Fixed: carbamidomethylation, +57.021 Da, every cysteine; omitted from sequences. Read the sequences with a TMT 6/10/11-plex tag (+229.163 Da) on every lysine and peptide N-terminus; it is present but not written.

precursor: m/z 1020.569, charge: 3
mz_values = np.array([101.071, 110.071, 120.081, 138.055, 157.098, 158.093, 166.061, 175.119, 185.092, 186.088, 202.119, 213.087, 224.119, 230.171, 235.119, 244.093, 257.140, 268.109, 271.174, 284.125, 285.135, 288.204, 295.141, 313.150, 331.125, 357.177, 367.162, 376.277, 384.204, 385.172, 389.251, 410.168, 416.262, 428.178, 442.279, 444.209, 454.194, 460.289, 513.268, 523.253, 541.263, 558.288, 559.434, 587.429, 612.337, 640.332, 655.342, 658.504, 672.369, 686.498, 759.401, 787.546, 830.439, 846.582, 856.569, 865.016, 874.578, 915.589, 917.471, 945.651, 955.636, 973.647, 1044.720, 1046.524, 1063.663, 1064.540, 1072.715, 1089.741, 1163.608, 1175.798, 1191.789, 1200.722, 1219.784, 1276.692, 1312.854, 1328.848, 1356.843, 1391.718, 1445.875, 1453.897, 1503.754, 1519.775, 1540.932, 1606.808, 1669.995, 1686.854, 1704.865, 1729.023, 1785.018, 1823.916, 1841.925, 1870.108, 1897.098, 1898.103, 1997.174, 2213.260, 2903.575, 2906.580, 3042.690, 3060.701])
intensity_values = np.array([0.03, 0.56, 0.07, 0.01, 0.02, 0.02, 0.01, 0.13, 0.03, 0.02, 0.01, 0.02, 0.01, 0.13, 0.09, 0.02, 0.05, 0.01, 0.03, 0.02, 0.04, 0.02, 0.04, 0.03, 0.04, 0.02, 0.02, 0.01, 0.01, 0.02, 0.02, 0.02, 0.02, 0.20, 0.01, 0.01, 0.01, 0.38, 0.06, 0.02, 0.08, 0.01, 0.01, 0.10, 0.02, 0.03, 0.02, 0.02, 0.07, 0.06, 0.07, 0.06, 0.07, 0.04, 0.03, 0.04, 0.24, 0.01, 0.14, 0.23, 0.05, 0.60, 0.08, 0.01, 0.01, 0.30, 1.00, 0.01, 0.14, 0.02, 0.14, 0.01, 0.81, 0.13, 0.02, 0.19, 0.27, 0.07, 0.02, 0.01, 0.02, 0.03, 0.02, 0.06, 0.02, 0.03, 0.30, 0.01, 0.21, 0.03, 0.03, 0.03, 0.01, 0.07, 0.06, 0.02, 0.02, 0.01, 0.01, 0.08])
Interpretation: KVTSVVFHPSQDLVFSASPDATIR
Est. probability: 0.99
Alternative assignments: none close
Modified residues: only the fixed ones
Elemental formula: C133[13C]8H225N33[15N]2O40
Explained intensity: 84%
Backbone bonds with an ion: 22 of 23
Species: Homo sapiens
Order not fixed by the main ion series: P19-D20
Peak annotations: Q immonium at 101.071 | H immonium at 110.071 | F immonium at 120.081 | internal-PS-28 at 157.098 | y1-17 at 158.093 | y1 at 175.119 | internal-PS at 185.092 | internal-PD at 213.087 | tag ion at 230.171 | internal-HP at 235.119 | internal-QD at 244.093 | internal-FH-28 at 257.140 | y2-17 at 271.174 | internal-PDA at 284.125 | internal-FH at 285.135 | y2 at 288.204 | internal-PSQ-18 at 295.141 | internal-PSQ at 313.150 | internal-SQD at 331.125 | internal-QDL at 357.177 | internal-VFH at 384.204 | internal-PDAT at 385.172 | y3 at 389.251 | internal-PSQD at 428.178 | y4-18 at 442.279 | internal-SQDL at 444.209 | y4 at 460.289 | internal-PSQDL at 541.263 | y5-17 at 558.288 | a1 at 559.434 | b1 at 587.429 | internal-PSQDLV at 640.332 | y6-17 at 655.342 | a2 at 658.504 | y6 at 672.369 | b2 at 686.498 | y7 at 759.401 | b3 at 787.546 | y8 at 830.439 | a4 at 846.582 | b4-18 at 856.569 | b4 at 874.578 | y9 at 917.471 | a5 at 945.651 | b5-18 at 955.636 | b5 at 973.647 | a6 at 1044.720 | y10-18 at 1046.524 | y10 at 1064.540 | b6 at 1072.715 | y11 at 1163.608 | a7 at 1191.789 | b7 at 1219.784 | y12 at 1276.692 | a8 at 1328.848 | b8 at 1356.843 | y13 at 1391.718 | b9 at 1453.897 | y14 at 1519.775 | b10 at 1540.932 | y15 at 1606.808 | b13 at 1897.098 | b16-17 at 2213.260

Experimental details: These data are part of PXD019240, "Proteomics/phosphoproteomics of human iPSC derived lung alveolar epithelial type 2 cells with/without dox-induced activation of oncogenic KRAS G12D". The sample was prepared from Homo sapiens. Experimental condition: strain: iPSC line with NKX2-1 GFP and SFTPC tdTomato reporters; material: iPSC-derived alveolar epithelial type 2 cells; genotype: doxycycline-inducible KRAS G12D in AAVS1; extract: whole proteome; tmt mix: doxycycline vs vehicle. Proteins were proteolysed with trypsin. Instrument for these spectra: Q Exactive HF-X. The software merged each recognised isotope cluster into one peak at charge 1.